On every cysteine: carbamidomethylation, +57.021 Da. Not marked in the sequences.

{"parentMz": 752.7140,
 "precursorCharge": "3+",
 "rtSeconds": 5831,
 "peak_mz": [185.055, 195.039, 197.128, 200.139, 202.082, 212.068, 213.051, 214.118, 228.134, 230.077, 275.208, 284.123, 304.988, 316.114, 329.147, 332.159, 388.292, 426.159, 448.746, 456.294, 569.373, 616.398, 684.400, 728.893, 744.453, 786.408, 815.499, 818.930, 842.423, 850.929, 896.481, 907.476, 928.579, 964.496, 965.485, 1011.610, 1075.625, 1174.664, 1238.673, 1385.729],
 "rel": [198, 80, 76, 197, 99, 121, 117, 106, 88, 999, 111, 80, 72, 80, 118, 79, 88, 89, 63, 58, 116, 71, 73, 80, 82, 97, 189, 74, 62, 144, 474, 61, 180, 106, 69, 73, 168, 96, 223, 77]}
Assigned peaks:
- 275.208: y2
- 388.292: y3
- 616.398: y5
- 744.453: y6
- 815.499: y7
- 928.579: y8
- 1075.625: y9
- 1238.673: y10
- 1385.729: y11
- 728.893: y12^2
- 786.408: y13^2
- 850.929: y14^2
- 907.476: y15^2
- 964.496: y16^2
- 230.077: b2
- 329.147: b3
- 818.930: y14-CH4SO^2
- 842.423: y14-NH3^2
- 212.068: b2-H2O
- 213.051: b2-NH3
- 426.159: b4-NH3
- 202.082: a2
- 200.139: internal NI-CO
- 214.118: internal NV
- 228.134: internal NI
- 316.114: internal EDA
Proposed peptide: DNVNIEDAFYM(ox)LAQDILKK
Confidence: 99%
Elemental formula: C100H158N24O33S
Monoisotopic mass: 2255.1144 Da
Matched intensity: 70%
Cleavages seen: 15 of 18
Neutral mass: 2255.120 Da
Order taken from the database: D1-N2, D15-I16

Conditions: Peptides were generated by digestion with trypsin. The spectra come from Q Exactive HF-X, and fragmentation was by HCD.